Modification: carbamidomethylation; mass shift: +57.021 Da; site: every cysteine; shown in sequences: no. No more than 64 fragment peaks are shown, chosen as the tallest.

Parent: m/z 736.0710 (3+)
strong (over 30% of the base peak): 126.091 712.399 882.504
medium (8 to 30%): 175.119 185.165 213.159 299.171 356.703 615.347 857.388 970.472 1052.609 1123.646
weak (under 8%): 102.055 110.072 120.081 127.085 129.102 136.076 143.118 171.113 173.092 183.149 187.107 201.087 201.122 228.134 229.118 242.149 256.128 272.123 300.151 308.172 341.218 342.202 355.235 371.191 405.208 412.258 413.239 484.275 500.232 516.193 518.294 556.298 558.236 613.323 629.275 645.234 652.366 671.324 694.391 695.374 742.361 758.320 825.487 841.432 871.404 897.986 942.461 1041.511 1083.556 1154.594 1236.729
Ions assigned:
175.12,y1
405.21,y3
518.29,y4
615.35,y5
712.40,y6
356.70,y6²⁺
825.49,y7
882.50,y8
1052.61,y9
1123.65,y10
1236.73,y11
213.16,b2
342.20,b3
413.24,b4
484.28,b5
613.32,b6
742.36,b7
857.39,b8
970.47,b9
1083.56,b10
1154.59,b11
299.17,y5-H2O²⁺
694.39,y6-H2O
695.37,y6-NH3
185.17,a2
171.11,int. GL
173.09,int. EA-CO
201.09,int. EA
201.12,int. VE-CO
228.13,int. K(+42.01)G
229.12,int. VE
242.15,int. AK(+42.01)
272.12,int. EAA
341.22,int. K(+42.01)GL
355.24,int. LAK(+42.01)
371.19,int. VEAA
412.26,int. LAK(+42.01)G
102.06,immonium E
126.09,immonium K(ac)-NH3
143.12,immonium K(ac)
Proposed sequence: IVEAAEEDILAK(+42.01)GLPPLTER 0.99
PTMs: acetylation on K12; Monoisotopic mass: 2205.1893 Da; Precursor mass error: +0.9 ppm; Intensity explained: 86%; Bond coverage: 17 of 19; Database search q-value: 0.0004; Organism: Streptomyces coelicolor; Order taken from the database: I1-V2, T18-E19

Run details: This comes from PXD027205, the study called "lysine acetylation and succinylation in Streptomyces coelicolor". Derived from Streptomyces coelicolor. Conditions of this sample: strain: M145; material: mycelium cells; medium: TSB with 50 mM glucose; time: log phase, 2 days. Enzyme used for proteolysis: trypsin. Fragment spectra were generated by HCD and measured on Q Exactive HF-X.